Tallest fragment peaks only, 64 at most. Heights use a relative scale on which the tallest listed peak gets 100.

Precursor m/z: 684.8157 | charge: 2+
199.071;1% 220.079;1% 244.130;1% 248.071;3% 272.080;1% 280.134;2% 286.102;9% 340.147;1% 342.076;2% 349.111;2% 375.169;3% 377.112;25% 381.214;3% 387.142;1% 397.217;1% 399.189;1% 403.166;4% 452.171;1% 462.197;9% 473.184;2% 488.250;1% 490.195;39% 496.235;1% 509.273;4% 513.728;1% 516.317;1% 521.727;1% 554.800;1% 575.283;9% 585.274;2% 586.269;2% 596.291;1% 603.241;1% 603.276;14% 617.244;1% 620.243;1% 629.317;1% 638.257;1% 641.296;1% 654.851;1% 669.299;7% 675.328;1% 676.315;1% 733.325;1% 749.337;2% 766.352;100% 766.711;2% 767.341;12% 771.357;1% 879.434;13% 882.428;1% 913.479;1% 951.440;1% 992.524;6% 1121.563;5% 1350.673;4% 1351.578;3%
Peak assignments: 381.21 y_3, 509.27 y_4, 669.30 y_5, 766.35 y_6, 879.43 y_7, 992.52 y_8, 1121.56 y_9, 641.30 y_10 2+, 248.07 b_2, 377.11 b_3, 490.20 b_4, 603.28 b_5, 749.34 y_6-NH3, 375.17 y_6-NH3 2+, 488.25 y_8-NH3 2+, 585.27 b_5-H2O, 349.11 a_3, 462.20 a_4, 575.28 a_5, 676.32 precursor-NH3 2+, 403.17 int. C[Carbamidomethyl]EL, 620.24 int. PC[Carbamidomethyl]QSF
Ranking: {"SC[Carbamidomethyl]ELIPC[Carbamidomethyl]QSFK": "99%"}
PTMs: carbamidomethylation on C2 and carbamidomethylation on C7
Molecular formula: C58H93N15O19S2
Calculated mass: 1367.6214 Da
Precursor mass error: -3.3 ppm
Share of listed intensity explained: 79%
Backbone bonds with an ion: 8 of 10
Taxon: Akkermansia muciniphila
Measured neutral mass: 1367.617 Da

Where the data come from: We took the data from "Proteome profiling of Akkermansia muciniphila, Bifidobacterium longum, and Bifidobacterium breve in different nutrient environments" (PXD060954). The biological source of the sample is Akkermansia muciniphila ATCC BAA-835. Proteolysis was carried out with trypsin. The instrument used was timsTOF Pro.